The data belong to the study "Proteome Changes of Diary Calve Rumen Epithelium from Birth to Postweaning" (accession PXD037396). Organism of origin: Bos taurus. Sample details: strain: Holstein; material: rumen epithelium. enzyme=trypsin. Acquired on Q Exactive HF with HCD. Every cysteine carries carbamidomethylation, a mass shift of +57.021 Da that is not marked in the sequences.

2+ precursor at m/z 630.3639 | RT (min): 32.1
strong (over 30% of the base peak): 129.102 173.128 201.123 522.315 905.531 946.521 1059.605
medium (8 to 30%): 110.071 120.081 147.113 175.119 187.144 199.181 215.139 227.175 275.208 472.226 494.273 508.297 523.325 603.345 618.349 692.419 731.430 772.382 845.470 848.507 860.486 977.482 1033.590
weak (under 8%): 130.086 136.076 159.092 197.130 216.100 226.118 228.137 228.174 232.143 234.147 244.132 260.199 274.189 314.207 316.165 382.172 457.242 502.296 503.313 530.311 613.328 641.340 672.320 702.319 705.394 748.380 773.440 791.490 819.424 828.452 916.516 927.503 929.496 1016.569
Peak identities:
173.128	a2
201.123	b2
946.521	y8
1059.605	y9
129.102	y1-H2O
845.470	y7
147.113	y1
199.181	int(LL-CO)
275.208	y2
731.430	y6
215.139	int(LT)
227.175	int(LL)
187.144	int(LT-CO)
618.349	y5
130.086	y1-NH3
530.311	y9²⁺
503.313	y4
216.100	int(TN)
929.496	y8-NH3
197.130	int(LT-H2O)
314.207	b3
828.452	y7-NH3
Peptide matches:
  SLLTNLDEVKK [99%]
Modifications: none; Calculated mass: 1258.7133 Da; Error: -0.0 ppm; Share of listed intensity explained: 53%; Cleavages seen: 8 of 10; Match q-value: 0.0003; Taxon: Bos taurus; Stretches of unproven order: S1-L2, E8-V9
Further peaks fit a co-eluting peptide: KDIHFMPCSGLTGANLK (3+), giving y2 260.199, b4 494.273, y5 502.296, y6 603.345, b5 641.340, b6 772.382, y9 860.486